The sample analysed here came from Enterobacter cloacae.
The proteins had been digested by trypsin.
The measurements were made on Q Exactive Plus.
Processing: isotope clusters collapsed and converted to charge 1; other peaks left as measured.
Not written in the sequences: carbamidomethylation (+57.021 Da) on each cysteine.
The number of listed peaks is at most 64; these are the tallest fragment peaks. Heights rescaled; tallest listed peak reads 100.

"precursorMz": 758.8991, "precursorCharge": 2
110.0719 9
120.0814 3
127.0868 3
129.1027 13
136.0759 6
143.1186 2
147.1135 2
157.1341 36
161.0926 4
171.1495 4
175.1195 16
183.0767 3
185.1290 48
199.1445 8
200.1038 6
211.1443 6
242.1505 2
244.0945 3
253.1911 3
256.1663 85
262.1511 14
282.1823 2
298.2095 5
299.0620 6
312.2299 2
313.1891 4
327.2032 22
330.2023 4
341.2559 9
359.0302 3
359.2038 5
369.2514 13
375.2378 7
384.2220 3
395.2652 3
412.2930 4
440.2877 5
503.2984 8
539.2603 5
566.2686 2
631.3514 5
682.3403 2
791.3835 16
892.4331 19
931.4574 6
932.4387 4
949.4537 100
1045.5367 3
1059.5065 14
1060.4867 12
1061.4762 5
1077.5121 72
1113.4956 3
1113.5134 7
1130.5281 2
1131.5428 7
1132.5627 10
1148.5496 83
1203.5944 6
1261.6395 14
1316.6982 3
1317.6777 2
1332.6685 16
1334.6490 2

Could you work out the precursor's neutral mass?
1515.784 Da, i.e. (m/z − 1.00728) × 2.

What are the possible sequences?
* AIALAQGTCQQLSR, 99%

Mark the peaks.
175.1195	y1 +R
262.1511	y2 +S
375.2378	y3 +L
503.2984	y4 +Q
631.3514	y5 +Q
791.3835	y6 +C
892.4331	y7 +T
949.4537	y8 +G
1077.5121	y9 +Q
539.2603	y9^2
1148.5496	y10 +A
1261.6395	y11 +L
1332.6685	y12 +A
185.1290	b2 +AI
256.1663	b3 +A
369.2514	b4 +L
440.2877	b5 +A
1059.5065	y9-H2O
1060.4867	y9-NH3
566.2686	y10-NH3^2
157.1341	a2
341.2559	a4
412.2930	a5
200.1038	internal AQ
242.1505	internal QL
313.1891	internal LAQ
384.2220	internal ALAQ